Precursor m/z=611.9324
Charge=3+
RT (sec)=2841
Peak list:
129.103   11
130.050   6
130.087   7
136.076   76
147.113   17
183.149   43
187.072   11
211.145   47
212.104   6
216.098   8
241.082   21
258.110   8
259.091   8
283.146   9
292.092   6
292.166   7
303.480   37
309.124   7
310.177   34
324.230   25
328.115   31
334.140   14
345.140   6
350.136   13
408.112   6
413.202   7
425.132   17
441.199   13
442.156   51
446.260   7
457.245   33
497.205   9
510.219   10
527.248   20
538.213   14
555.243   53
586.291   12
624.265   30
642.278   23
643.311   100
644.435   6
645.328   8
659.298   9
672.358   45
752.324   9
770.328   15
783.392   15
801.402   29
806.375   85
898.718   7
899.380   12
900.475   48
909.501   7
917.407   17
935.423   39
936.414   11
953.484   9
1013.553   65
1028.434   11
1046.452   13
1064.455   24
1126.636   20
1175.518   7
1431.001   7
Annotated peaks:
129.103,y1-H2O
130.087,y1-NH3
136.076,Y immonium
147.113,y1
187.072,internal GE
212.104,b2
216.098,internal SQ
241.082,internal EE-H2O
258.110,internal QE
259.091,internal EE
292.166,y2-H2O
309.124,b3-H2O
310.177,y2
328.115,internal PDD
334.140,internal GEF
345.140,internal SQE
350.136,internal EYG
425.132,b4-NH3
441.199,internal PDDI
442.156,b4
457.245,y3
497.205,internal YGEF
527.248,a5
538.213,b5-NH3
555.243,b5
586.291,y4
624.265,b6-H2O
642.278,b6
643.311,y5
752.324,b7-H2O
770.328,b7
806.375,y6
899.380,b8
917.407,y7-H2O
935.423,y7
1028.434,b9
1046.452,y8-H2O
1064.455,y8
Potential peptides: {"NPDDISQEEYGEFYK": 0.99}
Precursor error: +0.7 ppm
Intensity explained: 64%
Cleavages seen: 12 of 14
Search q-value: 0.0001
Protein match: Heat shock protein 83 (Hsp83, P02828)
Taxon: Drosophila melanogaster
Residues the ladder does not order: N1-P2

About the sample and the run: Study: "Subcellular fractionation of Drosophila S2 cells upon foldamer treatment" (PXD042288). The sample was prepared from Drosophila melanogaster. Cells were separated with a subcellular protein fractionation kit with an adapted MNase step, then digested by iST with SP3. Peptides were run on nanoLC C18 with a 50-min gradient and DDA on a Q Exactive HF or Orbitrap Exploris 480. Experimental condition: material: cultured cells; medium: Schneider's Drosophila medium; time: 48 h. For digestion, trypsin was used. Note that the data were acquired on Q Exactive HF with HCD fragmentation.